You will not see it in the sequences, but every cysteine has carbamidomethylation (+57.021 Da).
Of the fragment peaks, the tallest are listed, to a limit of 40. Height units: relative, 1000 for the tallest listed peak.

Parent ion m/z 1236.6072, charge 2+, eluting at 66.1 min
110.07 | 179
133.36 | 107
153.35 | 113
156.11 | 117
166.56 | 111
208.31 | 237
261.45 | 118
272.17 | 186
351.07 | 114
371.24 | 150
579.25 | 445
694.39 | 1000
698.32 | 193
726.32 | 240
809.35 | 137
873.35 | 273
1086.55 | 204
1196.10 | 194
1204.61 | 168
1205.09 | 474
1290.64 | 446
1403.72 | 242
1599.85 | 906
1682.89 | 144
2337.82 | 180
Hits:
  [Acetyl]-LNDGHFM[Oxidation]PVLGFGTYAPPEVPR 40%
Observed mass: 2471.200 Da
Identified fragments: imm H 110.07 | y2 272.17 | y3 371.24 | b5 579.25 | y6 694.39 | a6 698.32 | b6 726.32 | b7 873.35 | y10 1086.55 | y12 1290.64 | y13 1403.72 | y15 1599.85 | y16-CH4SO 1682.89

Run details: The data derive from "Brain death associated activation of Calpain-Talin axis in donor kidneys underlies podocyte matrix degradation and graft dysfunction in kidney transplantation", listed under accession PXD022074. Species sampled: Homo sapiens. Proteolytic enzyme: trypsin. MS instrument: Q Exactive HF.